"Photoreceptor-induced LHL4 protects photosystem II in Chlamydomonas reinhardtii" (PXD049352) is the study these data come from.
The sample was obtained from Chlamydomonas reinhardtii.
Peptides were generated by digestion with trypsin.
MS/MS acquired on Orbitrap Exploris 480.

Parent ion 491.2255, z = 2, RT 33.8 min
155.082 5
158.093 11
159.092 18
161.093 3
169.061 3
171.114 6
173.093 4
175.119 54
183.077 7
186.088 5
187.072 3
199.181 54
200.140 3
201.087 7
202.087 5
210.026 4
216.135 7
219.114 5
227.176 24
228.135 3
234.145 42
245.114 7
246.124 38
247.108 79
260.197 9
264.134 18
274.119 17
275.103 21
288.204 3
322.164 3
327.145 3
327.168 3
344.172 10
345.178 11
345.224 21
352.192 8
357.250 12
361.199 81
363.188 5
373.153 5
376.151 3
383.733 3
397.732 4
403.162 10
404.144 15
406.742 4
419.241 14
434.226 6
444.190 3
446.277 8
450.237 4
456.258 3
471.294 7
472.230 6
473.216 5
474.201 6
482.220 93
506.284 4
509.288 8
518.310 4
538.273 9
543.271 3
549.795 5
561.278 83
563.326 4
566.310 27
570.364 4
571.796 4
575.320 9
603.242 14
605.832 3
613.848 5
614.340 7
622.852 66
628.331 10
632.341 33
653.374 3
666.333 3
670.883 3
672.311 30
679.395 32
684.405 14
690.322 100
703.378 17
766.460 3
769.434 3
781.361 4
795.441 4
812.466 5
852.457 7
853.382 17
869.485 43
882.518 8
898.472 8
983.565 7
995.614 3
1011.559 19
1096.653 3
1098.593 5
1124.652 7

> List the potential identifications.
QYEAEWR
Estimated probability: 99%

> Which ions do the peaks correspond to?
ion	m/z
y1-NH3	158.093
imm. W	159.092
int. EA-CO	173.093
y1	175.119
int. EA-H2O	183.077
int. EA	201.087
a2	264.134
b2-H2O	274.119
b2-NH3	275.103
y2-NH3	344.172
y2	361.199
b3-H2O	403.162
b3-NH3	404.144
y3-H2O	472.230
y3-NH3	473.216
b4-H2O	474.201
precursor-H2O++	482.220
y4-H2O	543.271
y4	561.278
b5-H2O	603.242
y5-H2O	672.311
y5	690.322
y6	853.382
Probable co-eluting peptide: IGQNVNPIK, 2+, precursor 491.79. Ions: b2 171.114, y2 260.197, y3 357.250, y4 471.294, y5 570.364, y6 684.405, y7 812.466, y8 869.485